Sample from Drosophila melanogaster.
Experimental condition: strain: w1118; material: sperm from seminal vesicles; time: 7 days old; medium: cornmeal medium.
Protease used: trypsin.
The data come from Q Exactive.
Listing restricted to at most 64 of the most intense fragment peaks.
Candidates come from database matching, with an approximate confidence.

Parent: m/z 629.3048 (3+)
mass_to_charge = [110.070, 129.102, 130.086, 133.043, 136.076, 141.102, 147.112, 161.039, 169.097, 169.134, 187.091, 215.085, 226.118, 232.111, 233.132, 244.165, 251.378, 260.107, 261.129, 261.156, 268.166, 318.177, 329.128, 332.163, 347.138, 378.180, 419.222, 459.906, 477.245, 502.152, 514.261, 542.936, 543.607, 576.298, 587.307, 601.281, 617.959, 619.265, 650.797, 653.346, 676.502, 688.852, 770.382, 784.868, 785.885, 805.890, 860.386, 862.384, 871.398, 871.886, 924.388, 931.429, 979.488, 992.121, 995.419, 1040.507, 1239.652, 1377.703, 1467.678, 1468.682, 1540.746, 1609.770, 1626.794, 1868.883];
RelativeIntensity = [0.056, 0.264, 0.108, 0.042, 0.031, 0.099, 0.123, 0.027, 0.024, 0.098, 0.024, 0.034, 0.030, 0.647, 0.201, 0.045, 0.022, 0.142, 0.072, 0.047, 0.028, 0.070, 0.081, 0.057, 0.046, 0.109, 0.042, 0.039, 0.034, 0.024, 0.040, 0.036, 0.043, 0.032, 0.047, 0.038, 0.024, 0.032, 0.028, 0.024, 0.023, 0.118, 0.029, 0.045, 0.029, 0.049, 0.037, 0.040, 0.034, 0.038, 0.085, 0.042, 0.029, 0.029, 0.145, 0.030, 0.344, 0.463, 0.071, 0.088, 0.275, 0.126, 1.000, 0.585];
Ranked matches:
* C(+57.02)VSYHGRPPSASPATGNK - near certain
Modified residues: carbamidomethylation on C1; Chemical formula: C79H124N26O26S; Intensity explained: 56%; Neutral mass: 1884.893 Da; Residues whose order the peaks leave open: C1-V2, G6-R7, P8-S12, P13-A14
Fragment annotation: imm H = 110.070 | y1-18 = 129.102 | y1-17 = 130.086 | a1 = 133.043 | imm Y = 136.076 | internal PA-28 = 141.102 | y1 = 147.112 | internal PA = 169.097 | a2 = 232.111 | b2 = 260.107 | y2 = 261.156 | y3 = 318.177 | b3-18 = 329.128 | b3 = 347.138 | y4 = 419.222 | y16^3+ = 542.936 | y6 = 587.307 | y14^2+ = 688.852 | y15^2+ = 770.382 | b15^2+ = 784.868 | b7 = 860.386 | y13 = 1239.652 | b14 = 1467.678 | b14 isotope = 1468.682 | y16-17 = 1609.770 | y16 = 1626.794